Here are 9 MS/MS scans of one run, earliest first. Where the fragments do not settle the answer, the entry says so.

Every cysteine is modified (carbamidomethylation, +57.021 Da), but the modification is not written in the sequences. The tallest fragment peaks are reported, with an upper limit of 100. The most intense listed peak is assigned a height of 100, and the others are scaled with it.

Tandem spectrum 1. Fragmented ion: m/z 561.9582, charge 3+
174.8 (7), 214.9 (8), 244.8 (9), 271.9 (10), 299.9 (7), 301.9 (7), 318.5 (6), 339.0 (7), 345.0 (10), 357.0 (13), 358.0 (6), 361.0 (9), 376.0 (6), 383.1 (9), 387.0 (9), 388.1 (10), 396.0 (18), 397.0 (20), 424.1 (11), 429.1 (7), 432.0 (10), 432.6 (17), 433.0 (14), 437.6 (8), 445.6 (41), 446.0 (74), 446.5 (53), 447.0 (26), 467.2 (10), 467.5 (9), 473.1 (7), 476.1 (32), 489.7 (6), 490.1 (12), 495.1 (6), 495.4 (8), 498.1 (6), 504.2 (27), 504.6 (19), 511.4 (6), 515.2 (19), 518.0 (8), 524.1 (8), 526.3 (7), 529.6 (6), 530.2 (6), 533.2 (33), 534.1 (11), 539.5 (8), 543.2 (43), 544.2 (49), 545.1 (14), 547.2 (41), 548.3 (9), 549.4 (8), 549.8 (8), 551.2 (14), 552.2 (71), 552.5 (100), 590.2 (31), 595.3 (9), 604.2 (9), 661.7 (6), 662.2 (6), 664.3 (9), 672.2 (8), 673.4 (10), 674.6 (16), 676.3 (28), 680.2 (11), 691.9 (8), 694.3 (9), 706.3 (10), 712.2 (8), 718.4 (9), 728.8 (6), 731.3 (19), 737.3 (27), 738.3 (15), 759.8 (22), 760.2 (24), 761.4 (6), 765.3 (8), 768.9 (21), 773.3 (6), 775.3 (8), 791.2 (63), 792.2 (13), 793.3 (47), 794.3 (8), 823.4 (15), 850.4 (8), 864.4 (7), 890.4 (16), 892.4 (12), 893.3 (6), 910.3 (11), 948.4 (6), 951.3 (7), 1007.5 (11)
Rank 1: GGSHLVLEVDEADLTK picked at isotope +1 (prob. 0.99)
PTMs: none
Monoisotopic mass: 1681.8523 Da
Peak assignments: 339.0 b(4); 361.0 y(3); 397.0 b(8)²⁺; 424.1 a(5); 446.0 y(8)²⁺; 446.5 b(9)²⁺; 476.1 y(4); 504.2 b(10)²⁺; 530.2 y(5)-NH3; 533.2 b(6)-H2O; 534.1 b(6)-H2O isotope; 547.2 y(5); 548.3 y(5) isotope; 551.2 b(6); 595.3 b(12)-H2O²⁺; 604.2 b(12)²⁺; 661.7 b(13)²⁺; 664.3 b(7); 676.3 y(6); 718.4 b(14)²⁺; 759.8 b(15)-H2O²⁺; 768.9 b(15)²⁺; 773.3 y(7)-H2O; 775.3 b(8)-H2O; 791.2 y(7); 792.2 y(7) isotope; 793.3 b(8); 794.3 b(8) isotope; 890.4 y(8); 892.4 b(9); 893.3 b(9) isotope; 1007.5 b(10)

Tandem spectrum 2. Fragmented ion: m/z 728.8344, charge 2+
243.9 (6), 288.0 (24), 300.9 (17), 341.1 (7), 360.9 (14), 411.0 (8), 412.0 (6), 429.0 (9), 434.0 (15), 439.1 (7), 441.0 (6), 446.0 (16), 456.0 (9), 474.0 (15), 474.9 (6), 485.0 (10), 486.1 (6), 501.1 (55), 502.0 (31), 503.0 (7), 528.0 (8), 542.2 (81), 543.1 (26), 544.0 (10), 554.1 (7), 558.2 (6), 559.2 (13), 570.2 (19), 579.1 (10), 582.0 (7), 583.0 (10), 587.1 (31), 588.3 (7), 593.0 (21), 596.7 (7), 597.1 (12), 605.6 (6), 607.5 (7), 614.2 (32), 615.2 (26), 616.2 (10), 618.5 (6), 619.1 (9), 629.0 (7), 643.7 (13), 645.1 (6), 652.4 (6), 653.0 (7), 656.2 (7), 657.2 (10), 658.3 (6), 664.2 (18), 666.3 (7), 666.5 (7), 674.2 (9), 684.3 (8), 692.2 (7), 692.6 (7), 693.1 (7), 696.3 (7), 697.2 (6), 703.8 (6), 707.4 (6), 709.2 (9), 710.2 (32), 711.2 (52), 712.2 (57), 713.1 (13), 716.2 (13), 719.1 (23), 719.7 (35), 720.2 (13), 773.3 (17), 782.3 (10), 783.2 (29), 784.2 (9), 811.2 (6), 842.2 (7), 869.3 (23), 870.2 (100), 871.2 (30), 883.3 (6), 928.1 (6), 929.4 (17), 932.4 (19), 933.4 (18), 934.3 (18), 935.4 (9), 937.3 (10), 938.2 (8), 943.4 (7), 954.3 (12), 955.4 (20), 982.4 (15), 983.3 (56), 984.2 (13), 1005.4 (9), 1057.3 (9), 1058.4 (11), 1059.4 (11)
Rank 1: MDNLLSAN[+0.9840]YTDAK (prob. 0.90)
PTMs: deamidation on N8
Monoisotopic mass: 1455.6552 Da
Peak assignments: 360.9 b(3); 434.0 y(4); 446.0 a(4); 456.0 b(4)-H2O; 474.0 b(4); 474.9 b(4) isotope; 559.2 a(5); 570.2 b(5)-NH3; 587.1 b(5); 588.3 b(5) isotope; 597.1 y(5); 656.2 b(6)-H2O; 674.2 b(6); 712.2 y(6); 713.1 y(6) isotope; 719.7 precursor-H2O²⁺; 783.2 y(7); 784.2 y(7) isotope; 842.2 b(8)-H2O; 870.2 y(8); 871.2 y(8) isotope; 983.3 y(9); 984.2 y(9) isotope; 1005.4 b(9)-H2O

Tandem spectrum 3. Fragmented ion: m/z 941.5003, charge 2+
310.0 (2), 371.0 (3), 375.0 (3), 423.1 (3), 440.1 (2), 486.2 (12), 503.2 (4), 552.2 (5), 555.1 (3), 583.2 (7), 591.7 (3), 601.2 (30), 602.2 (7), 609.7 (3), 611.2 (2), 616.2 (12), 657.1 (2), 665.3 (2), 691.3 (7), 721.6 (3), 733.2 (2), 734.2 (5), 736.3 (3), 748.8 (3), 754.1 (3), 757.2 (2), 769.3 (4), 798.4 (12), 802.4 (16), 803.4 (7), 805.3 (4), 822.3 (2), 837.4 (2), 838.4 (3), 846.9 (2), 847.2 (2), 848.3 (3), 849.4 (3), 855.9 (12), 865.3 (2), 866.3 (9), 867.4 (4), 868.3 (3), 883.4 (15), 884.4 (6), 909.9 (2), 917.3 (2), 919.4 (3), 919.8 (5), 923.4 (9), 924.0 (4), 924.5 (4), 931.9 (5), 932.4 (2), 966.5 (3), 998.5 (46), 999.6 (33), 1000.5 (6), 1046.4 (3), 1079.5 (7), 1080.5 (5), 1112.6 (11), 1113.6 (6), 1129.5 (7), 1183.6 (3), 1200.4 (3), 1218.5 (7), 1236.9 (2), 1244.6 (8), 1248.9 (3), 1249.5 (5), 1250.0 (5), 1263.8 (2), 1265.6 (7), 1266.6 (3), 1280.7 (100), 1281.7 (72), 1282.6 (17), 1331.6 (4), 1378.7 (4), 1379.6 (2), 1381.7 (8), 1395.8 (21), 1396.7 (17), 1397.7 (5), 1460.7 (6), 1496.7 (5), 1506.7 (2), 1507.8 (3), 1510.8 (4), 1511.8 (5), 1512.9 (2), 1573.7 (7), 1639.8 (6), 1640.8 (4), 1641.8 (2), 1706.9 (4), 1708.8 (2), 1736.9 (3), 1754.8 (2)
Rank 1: KIEDDPANPVWLQTVR picked at isotope +1 (prob. 0.99)
PTMs: none
Monoisotopic mass: 1879.9792 Da
Peak assignments: 486.2 b(4); 503.2 y(4); 583.2 b(5)-H2O; 601.2 b(5); 602.2 b(5) isotope; 616.2 y(5); 769.3 b(7); 802.4 y(6); 803.4 y(6) isotope; 865.3 b(8)-H2O; 866.3 b(8)-NH3; 867.4 b(8)-NH3 isotope; 883.4 b(8); 998.5 y(8); 999.6 y(8) isotope; 1079.5 b(10); 1080.5 b(10) isotope; 1112.6 y(9); 1113.6 y(9) isotope; 1183.6 y(10); 1265.6 b(11); 1266.6 b(11) isotope; 1280.7 y(11); 1281.7 y(11) isotope; 1395.8 y(12); 1396.7 y(12) isotope; 1506.7 b(13); 1510.8 y(13); 1639.8 y(14); 1640.8 y(14) isotope; 1706.9 b(15)

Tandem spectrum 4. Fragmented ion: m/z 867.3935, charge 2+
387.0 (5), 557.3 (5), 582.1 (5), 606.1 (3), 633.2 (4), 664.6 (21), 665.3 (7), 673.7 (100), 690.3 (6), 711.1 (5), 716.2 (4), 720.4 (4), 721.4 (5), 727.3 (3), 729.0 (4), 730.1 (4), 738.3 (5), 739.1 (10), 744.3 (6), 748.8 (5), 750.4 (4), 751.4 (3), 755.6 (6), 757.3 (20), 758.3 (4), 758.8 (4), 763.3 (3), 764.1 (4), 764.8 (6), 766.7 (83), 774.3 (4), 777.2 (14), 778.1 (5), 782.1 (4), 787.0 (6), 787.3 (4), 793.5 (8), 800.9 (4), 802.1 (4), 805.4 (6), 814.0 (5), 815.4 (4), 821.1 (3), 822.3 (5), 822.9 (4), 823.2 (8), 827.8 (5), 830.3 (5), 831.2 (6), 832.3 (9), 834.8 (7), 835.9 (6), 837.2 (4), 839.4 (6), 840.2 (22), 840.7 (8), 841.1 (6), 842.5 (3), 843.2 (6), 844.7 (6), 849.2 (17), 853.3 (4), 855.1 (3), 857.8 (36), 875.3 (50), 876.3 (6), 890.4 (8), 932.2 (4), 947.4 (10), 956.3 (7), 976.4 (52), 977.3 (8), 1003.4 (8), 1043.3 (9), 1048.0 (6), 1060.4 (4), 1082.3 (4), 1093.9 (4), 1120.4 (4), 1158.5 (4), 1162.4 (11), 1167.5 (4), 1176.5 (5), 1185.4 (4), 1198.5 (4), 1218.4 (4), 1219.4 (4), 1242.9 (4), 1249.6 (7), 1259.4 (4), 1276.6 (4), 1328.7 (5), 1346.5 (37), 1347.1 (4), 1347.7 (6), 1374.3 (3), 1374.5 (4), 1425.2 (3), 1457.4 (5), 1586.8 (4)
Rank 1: AEWPSWTPTENMQR picked at isotope +1 (prob. 0.99)
PTMs: none
Monoisotopic mass: 1731.7675 Da
Peak assignments: 387.0 b(3); 673.7 y(11)²⁺; 739.1 b(6)-H2O; 757.3 b(6); 758.3 b(6) isotope; 766.7 y(12)²⁺; 840.2 b(7)-H2O; 857.8 precursor-H2O²⁺; 875.3 y(7); 876.3 y(7) isotope; 976.4 y(8); 977.3 y(8) isotope; 1162.4 y(9); 1167.5 b(10)-H2O; 1185.4 b(10); 1249.6 y(10); 1346.5 y(11)

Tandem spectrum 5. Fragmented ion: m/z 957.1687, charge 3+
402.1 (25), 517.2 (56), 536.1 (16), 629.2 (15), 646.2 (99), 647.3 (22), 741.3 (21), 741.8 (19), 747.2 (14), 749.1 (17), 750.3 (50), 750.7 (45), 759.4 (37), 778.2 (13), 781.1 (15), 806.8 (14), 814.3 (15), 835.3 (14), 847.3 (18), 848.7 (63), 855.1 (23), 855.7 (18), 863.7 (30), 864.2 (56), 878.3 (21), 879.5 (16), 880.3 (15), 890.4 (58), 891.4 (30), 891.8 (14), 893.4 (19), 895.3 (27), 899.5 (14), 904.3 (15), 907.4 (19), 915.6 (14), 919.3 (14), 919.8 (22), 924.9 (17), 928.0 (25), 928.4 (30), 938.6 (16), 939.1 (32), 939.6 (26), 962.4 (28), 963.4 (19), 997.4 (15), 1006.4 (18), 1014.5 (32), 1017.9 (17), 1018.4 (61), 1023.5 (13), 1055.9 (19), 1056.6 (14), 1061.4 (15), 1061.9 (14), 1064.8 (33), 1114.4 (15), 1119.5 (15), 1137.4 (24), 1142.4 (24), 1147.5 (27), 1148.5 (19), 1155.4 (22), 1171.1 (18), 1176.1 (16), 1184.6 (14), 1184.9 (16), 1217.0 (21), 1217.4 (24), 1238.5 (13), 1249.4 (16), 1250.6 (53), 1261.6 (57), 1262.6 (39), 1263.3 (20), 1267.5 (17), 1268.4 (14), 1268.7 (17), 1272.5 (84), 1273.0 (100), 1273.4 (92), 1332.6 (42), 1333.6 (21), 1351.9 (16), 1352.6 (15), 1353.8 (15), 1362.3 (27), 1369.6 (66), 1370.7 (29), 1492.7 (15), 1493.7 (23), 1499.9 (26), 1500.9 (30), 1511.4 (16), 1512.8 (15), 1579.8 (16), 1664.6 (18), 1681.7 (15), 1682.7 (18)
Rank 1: INAASANVTTAGAGGLPNLNVGASQTVSGQK picked at isotope +1 (prob. 0.90)
PTMs: none
Monoisotopic mass: 2867.4737 Da
Peak assignments: 741.3 b(8); 747.2 y(7); 750.3 y(15)²⁺; 864.2 y(18)²⁺; 899.5 y(19)²⁺; 928.4 y(20)²⁺; 962.4 y(10); 1014.5 b(11) or y(22)²⁺; 1018.4 b(23)²⁺; 1061.4 y(11) or b(24)²⁺; 1064.8 y(23)²⁺; 1114.4 y(24)²⁺; 1142.4 b(13); 1171.1 y(25)²⁺; 1176.1 b(26)²⁺; 1250.6 y(27)²⁺; 1369.6 b(16); 1370.7 b(16) isotope; 1499.9 y(15); 1500.9 y(15) isotope

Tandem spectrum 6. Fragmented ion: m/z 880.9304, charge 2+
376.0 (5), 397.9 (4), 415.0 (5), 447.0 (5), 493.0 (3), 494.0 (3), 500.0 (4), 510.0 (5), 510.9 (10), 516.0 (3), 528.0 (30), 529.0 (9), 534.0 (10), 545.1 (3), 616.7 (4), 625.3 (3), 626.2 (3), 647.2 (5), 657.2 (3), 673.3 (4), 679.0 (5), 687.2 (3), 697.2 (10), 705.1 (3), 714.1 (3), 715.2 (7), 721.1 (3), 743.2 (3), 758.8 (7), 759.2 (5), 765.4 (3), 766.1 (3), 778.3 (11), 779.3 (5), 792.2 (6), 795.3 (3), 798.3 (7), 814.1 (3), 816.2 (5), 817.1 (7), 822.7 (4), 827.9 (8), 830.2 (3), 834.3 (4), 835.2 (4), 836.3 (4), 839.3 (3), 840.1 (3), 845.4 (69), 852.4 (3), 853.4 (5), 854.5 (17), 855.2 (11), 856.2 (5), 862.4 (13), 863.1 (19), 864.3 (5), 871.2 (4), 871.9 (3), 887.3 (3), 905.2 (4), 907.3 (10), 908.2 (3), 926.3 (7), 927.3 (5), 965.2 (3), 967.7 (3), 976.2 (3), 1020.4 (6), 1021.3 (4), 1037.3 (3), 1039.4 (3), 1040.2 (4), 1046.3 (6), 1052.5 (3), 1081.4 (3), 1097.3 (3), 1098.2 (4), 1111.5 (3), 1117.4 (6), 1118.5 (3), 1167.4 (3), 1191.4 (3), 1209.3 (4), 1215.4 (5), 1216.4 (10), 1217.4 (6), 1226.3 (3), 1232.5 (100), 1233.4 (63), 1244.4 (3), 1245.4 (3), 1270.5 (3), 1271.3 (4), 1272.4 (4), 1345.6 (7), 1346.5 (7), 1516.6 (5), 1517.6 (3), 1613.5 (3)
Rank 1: DQGNLPDLEMLSASAAK picked at isotope +1 (prob. 0.99)
PTMs: none
Monoisotopic mass: 1758.8458 Da
Peak assignments: 376.0 y(4); 397.9 b(4)-NH3; 415.0 b(4); 510.0 b(5)-H2O; 510.9 y(10)²⁺ or b(5)-NH3; 528.0 b(5); 529.0 b(5) isotope; 534.0 y(6); 625.3 b(6); 647.2 y(7); 778.3 y(8); 779.3 y(8) isotope; 853.4 b(8); 907.3 y(9); 908.2 y(9) isotope; 965.2 b(9)-NH3; 1020.4 y(10); 1021.3 y(10) isotope; 1117.4 y(11)-H2O; 1232.5 y(12); 1233.4 y(12) isotope; 1345.6 y(13); 1346.5 y(13) isotope; 1516.6 y(15); 1517.6 y(15) isotope

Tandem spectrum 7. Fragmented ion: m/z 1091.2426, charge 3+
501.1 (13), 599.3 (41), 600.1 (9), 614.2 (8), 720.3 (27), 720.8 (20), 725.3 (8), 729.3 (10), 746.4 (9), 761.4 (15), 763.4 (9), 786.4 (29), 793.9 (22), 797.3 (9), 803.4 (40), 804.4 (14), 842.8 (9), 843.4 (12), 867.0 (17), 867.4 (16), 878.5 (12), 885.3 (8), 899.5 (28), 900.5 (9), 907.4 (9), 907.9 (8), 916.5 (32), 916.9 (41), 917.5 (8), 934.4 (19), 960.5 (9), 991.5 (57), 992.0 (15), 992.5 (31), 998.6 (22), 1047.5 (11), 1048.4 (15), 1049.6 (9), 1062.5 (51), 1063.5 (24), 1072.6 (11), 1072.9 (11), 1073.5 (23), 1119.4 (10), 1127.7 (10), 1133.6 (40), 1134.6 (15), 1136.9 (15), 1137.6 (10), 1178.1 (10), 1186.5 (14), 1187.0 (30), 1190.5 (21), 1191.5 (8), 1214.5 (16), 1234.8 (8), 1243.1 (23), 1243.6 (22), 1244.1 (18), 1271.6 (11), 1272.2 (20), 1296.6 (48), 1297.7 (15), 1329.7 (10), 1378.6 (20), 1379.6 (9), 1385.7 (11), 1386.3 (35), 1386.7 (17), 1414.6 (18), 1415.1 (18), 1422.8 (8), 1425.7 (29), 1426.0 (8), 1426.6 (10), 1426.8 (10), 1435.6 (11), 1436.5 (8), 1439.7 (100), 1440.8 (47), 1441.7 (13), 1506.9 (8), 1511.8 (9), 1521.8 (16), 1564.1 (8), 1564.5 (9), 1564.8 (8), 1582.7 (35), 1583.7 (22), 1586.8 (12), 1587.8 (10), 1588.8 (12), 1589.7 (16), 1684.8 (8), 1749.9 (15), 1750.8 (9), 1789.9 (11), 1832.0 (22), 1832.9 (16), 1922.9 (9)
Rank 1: VVHIGYQPATVEQVYFPQSEVIGDIGPSLK picked at isotope +1 (prob. 0.90)
PTMs: none
Monoisotopic mass: 3269.6972 Da
Peak assignments: 501.1 y(5); 614.2 y(6); 729.3 y(7); 761.4 b(14)²⁺; 786.4 y(8); 793.9 y(15)²⁺; 797.3 b(7); 843.4 b(15)²⁺; 899.5 y(9); 900.5 y(9) isotope; 916.9 b(16)²⁺; 998.6 y(10); 1072.6 b(19)²⁺; 1127.7 y(11); 1136.9 b(20)²⁺; 1187.0 b(21)²⁺; 1214.5 y(12); 1243.1 b(22)²⁺; 1271.6 b(23)²⁺; 1385.7 b(25)²⁺; 1414.6 b(26)²⁺; 1422.8 b(13); 1439.7 y(14); 1440.8 y(14) isotope; 1521.8 b(14); 1586.8 y(15); 1587.8 y(15) isotope; 1684.8 b(15); 1749.9 y(16); 1750.8 y(16) isotope; 1832.0 b(16); 1832.9 b(16) isotope

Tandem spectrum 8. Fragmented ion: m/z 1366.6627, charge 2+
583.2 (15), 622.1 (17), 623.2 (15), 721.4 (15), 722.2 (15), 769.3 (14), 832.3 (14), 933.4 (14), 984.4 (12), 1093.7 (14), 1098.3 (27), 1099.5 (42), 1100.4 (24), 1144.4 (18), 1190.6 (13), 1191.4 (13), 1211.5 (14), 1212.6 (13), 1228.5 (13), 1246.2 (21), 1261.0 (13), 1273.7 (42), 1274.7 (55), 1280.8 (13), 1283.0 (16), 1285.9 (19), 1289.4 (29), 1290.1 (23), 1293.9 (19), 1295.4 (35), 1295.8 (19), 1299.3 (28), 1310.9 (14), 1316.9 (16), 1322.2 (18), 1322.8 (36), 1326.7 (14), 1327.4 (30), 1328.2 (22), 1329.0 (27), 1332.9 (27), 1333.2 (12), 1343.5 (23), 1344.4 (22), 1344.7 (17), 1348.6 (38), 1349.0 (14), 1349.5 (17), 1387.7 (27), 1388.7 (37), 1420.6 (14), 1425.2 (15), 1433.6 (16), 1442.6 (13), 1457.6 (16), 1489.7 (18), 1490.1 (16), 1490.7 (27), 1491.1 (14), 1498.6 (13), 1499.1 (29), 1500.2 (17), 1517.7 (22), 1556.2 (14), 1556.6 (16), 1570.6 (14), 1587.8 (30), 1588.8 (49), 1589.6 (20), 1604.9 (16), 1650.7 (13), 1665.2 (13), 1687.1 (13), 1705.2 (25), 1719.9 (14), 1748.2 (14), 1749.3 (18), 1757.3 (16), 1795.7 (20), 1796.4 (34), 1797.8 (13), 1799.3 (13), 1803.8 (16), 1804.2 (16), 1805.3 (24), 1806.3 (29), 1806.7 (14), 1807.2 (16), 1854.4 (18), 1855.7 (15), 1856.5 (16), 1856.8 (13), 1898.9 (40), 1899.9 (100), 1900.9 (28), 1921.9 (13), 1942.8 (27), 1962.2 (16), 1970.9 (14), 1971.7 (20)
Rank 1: MLMNNLDPDVAENPNELVVYGGIGR picked at isotope +2 (prob. 0.25) / MLMNNLDPDVAENPN[+0.9840]ELVVYGGIGR picked at isotope +1 (prob. 0.20)
The 1 Da shift has two readings: isotope or deamidation.
Peak assignments for the leading candidate: 622.1 y(6); 721.4 y(7); 832.3 b(7); 933.4 y(9); 1273.7 y(12); 1343.5 b(12); 1344.4 b(12) isotope; 1387.7 y(13); 1457.6 b(13); 1587.8 y(15); 1650.7 b(15)-H2O; 1797.8 b(16); 1898.9 y(18)

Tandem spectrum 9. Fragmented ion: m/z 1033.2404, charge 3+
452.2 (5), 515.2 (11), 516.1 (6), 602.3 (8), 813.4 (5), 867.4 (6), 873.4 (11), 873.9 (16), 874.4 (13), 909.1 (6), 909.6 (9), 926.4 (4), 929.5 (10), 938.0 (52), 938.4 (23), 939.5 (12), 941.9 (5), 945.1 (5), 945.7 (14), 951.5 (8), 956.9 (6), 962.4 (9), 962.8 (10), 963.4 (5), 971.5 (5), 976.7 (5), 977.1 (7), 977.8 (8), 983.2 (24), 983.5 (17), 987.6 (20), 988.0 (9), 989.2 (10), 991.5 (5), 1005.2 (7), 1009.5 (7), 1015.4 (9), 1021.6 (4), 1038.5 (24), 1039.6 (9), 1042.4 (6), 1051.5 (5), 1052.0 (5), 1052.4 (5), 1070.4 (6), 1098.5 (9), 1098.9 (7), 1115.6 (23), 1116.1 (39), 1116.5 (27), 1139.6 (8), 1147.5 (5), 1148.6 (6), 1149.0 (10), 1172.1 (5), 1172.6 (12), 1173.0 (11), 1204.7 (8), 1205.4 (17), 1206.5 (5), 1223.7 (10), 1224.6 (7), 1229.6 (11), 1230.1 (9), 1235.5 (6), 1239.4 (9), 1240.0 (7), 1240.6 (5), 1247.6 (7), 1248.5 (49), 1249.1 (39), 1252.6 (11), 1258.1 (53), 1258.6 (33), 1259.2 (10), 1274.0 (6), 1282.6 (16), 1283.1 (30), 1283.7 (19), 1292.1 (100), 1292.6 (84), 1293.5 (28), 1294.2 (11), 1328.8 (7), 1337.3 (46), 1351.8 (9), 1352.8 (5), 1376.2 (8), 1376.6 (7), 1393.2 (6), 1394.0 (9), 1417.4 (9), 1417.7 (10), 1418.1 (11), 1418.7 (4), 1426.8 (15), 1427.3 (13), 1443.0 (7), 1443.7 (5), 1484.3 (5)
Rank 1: IVVLSAGNIEQVGAPLDLYERPAN[+0.9840]LFVAK (prob. 0.85)
PTMs: deamidation on N24
Monoisotopic mass: 3096.6859 Da
Peak assignments: 867.4 b(9); 873.9 y(15)²⁺; 909.6 y(16)²⁺; 938.0 y(17)²⁺; 962.8 y(27)³⁺; 977.1 b(19)²⁺; 987.6 y(18)²⁺; 1051.5 y(19)²⁺; 1116.1 y(20)²⁺; 1172.6 y(21)²⁺; 1223.7 b(12); 1224.6 b(12) isotope; 1229.6 y(22)²⁺; 1249.1 y(23)-H2O²⁺; 1258.1 y(23)²⁺; 1337.3 y(25)²⁺; 1351.8 b(14); 1352.8 b(14) isotope; 1394.0 y(26)²⁺

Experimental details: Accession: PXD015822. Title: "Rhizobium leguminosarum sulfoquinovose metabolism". This one is from Rhizobium cf. leguminosarum. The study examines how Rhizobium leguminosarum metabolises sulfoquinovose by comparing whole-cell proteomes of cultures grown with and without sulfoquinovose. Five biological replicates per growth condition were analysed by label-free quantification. Experimental condition: material: whole cell lysate; treatment: sulfoquinovose. Digested with trypsin. Run on LTQ Orbitrap Elite, fragmented with CID. The fragment scans are low resolution (about ±0.5 m/z).